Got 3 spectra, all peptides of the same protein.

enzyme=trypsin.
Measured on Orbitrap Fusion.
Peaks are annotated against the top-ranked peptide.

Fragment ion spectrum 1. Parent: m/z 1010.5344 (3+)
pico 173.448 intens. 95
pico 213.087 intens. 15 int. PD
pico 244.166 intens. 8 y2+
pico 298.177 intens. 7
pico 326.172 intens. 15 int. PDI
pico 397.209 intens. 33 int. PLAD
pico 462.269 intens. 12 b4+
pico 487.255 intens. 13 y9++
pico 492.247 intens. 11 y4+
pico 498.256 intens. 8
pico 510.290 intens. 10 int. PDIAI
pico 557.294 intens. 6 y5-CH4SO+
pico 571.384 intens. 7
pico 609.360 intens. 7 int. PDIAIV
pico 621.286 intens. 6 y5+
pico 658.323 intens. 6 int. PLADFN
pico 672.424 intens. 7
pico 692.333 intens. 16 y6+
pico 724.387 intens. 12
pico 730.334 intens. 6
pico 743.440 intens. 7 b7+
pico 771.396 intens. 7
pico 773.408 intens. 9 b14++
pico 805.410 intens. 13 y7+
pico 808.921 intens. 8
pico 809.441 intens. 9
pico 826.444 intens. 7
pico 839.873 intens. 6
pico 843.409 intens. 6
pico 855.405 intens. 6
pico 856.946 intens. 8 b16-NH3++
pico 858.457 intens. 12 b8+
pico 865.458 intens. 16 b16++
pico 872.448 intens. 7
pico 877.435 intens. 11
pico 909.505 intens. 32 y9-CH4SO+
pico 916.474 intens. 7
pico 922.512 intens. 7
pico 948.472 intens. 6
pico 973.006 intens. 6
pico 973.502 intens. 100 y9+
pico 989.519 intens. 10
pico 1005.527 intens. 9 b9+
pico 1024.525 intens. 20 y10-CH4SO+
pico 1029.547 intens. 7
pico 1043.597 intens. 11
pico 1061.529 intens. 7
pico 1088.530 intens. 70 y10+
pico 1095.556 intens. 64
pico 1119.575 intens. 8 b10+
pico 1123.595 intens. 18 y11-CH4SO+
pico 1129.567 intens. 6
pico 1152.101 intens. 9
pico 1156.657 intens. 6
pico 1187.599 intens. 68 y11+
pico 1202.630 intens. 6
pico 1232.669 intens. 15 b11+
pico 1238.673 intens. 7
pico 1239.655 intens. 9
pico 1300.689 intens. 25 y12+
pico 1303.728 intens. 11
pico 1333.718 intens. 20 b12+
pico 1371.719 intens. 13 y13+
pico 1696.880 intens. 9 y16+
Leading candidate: GIKYPLADFNITPDIAIVDPALAETM[Oxidation]PK
Reliability: almost certain
Runners-up: n/a

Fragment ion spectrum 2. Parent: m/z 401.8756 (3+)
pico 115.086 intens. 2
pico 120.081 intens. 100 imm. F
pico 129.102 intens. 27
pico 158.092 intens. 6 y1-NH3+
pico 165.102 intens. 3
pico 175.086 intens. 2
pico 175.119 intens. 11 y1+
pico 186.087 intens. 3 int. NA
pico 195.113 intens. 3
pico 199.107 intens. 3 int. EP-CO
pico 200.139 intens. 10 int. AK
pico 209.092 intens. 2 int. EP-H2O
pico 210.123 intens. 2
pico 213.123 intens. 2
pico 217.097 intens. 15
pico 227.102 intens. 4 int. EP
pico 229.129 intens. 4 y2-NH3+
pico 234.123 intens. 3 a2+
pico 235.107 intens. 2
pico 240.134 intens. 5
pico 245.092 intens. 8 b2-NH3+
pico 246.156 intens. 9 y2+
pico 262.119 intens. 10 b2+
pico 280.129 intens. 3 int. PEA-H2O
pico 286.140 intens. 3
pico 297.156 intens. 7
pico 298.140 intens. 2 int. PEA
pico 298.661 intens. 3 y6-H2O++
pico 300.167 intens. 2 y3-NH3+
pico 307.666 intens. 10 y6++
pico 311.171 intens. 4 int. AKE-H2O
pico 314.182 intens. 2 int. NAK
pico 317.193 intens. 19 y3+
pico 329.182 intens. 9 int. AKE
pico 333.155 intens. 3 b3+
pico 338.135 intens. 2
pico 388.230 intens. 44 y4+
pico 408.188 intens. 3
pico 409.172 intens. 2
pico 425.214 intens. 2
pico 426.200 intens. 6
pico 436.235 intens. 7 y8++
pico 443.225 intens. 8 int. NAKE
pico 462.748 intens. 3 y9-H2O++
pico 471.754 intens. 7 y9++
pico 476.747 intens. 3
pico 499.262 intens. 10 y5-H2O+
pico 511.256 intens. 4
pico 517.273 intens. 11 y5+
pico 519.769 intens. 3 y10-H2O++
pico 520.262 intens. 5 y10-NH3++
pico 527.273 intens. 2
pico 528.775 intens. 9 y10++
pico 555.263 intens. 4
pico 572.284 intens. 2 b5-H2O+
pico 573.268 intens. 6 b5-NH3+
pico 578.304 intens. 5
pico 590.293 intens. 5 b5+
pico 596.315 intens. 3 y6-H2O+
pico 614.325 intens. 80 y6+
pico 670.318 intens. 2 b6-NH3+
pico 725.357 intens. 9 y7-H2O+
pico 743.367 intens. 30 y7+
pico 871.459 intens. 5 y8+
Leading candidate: FNAKEPEAAAR
Reliability: almost certain
Runners-up: n/a

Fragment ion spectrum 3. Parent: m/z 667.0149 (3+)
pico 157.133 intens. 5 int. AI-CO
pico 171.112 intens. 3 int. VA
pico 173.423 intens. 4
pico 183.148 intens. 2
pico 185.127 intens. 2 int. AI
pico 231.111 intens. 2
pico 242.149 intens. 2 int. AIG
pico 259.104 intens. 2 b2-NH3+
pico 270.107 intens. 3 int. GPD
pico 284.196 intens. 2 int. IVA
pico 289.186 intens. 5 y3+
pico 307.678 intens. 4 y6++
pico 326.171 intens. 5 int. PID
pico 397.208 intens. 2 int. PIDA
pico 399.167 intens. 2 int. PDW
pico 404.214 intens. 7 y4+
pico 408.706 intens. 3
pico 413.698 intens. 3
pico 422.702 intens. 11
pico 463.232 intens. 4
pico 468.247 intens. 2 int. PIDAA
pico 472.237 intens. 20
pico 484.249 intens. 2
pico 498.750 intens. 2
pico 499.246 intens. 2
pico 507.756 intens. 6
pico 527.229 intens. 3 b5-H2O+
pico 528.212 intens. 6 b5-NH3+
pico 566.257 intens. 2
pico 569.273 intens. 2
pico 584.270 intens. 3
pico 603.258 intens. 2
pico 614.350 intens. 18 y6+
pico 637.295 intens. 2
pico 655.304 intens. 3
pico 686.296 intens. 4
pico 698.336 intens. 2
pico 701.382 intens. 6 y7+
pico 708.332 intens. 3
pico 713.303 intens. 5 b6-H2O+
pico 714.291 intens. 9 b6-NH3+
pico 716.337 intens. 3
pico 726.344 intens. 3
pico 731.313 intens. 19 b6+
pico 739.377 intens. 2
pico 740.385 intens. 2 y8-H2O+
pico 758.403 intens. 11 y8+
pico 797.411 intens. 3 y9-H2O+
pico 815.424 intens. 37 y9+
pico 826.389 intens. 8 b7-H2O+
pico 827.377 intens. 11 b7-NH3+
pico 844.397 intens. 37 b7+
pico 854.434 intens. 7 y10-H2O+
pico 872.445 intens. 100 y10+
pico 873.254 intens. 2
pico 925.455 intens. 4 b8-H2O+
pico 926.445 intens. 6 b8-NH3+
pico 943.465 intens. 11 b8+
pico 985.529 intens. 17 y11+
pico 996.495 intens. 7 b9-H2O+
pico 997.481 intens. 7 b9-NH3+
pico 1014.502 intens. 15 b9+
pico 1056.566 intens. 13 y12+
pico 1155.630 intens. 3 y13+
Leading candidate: QFGPDWIVAIGGGSPIDAAK
Reliability: almost certain
Runners-up: n/a

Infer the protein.
NADPH-dependent butanol dehydrogenase (adh, C0D5Y6, [Clostridium] asparagiforme).

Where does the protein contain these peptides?
QFGPDWIVAIGGGSPIDAAK (123-142), GIKYPLADFNITPDIAIVDPALAETMPK (198-225), FNAKEPEAAAR (332-342).

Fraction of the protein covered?
59 of its 438 residues (13%).